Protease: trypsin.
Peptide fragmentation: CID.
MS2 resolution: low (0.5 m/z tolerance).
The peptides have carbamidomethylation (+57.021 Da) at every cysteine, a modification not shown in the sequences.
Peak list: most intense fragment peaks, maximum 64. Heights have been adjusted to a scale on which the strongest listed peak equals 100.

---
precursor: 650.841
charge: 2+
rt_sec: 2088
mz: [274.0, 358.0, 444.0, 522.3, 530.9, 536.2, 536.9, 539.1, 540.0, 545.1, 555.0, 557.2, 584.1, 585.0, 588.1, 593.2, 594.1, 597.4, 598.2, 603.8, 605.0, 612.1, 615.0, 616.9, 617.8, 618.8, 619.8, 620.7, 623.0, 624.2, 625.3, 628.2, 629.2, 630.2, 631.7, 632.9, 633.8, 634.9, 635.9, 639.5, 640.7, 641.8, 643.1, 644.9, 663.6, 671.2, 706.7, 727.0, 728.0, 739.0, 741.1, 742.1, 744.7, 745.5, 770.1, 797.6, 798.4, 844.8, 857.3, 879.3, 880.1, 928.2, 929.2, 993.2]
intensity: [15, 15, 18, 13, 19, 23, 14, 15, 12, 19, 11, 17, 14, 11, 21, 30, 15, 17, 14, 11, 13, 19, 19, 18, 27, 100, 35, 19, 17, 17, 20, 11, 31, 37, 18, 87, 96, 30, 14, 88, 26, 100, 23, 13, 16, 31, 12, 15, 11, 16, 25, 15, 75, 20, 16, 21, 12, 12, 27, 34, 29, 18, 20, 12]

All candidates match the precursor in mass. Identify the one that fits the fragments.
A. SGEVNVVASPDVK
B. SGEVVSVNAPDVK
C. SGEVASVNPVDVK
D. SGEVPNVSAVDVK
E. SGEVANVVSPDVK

C (SGEVASVNPVDVK).

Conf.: firm
Fragment matches: y5 = 557.2; y6 = 671.2; y8 = 857.3; y9 = 928.2; b3 = 274.0; b5 = 444.0; b7 = 630.2; b7-H2O = 612.1; precursor-H2O++ = 641.8